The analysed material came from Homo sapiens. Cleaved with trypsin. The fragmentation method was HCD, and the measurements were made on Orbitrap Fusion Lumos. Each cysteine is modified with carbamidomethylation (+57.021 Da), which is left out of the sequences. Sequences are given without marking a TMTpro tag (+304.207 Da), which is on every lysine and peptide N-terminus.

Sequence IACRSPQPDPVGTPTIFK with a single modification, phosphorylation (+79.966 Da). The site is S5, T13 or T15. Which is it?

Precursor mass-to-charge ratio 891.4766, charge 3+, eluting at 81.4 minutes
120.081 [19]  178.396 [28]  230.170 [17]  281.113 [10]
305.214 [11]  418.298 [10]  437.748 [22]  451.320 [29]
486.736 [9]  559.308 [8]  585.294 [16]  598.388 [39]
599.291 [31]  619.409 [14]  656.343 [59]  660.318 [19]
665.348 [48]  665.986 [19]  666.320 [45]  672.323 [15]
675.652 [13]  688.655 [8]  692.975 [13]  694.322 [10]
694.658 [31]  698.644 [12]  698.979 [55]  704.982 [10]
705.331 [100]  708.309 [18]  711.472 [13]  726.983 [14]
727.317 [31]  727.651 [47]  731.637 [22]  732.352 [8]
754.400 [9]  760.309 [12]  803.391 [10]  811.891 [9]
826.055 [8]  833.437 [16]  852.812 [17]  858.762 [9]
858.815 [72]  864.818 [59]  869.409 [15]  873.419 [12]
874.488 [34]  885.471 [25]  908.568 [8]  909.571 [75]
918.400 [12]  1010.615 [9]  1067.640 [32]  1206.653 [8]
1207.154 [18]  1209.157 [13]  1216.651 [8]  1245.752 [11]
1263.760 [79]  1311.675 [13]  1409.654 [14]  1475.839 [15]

Looking at b9^2 at 705.331, y7 at 1067.640 and y9 at 1263.760, the match is with S5, not with T13. The site that agrees with b9^2 at 705.331, y5 at 909.571 and y9 at 1263.760 is S5 and not T15. S5 is the site: IACRS[Phospho]PQPDPVGTPTIFK.

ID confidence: 0.99
Annotated peaks:
451.320 y1
598.388 y2
711.472 y3
909.571 y5
1010.615 y6
1067.640 y7
1263.760 y9
1475.839 y11
418.298 b1
486.736 b5^2
599.291 b7^2
1409.654 b9
705.331 b9^2
803.391 b11^2
1245.752 y9-H2O
874.488 b5-H3PO4
437.748 b5-H3PO4^2
1311.675 b9-H3PO4
656.343 b9-H3PO4^2
754.400 b11-H3PO4^2
833.437 b13-H3PO4^2
873.419 b13-H2O^2
858.815 p-H3PO4^3
885.471 p-H2O^3
120.081 immonium F
305.214 whole tag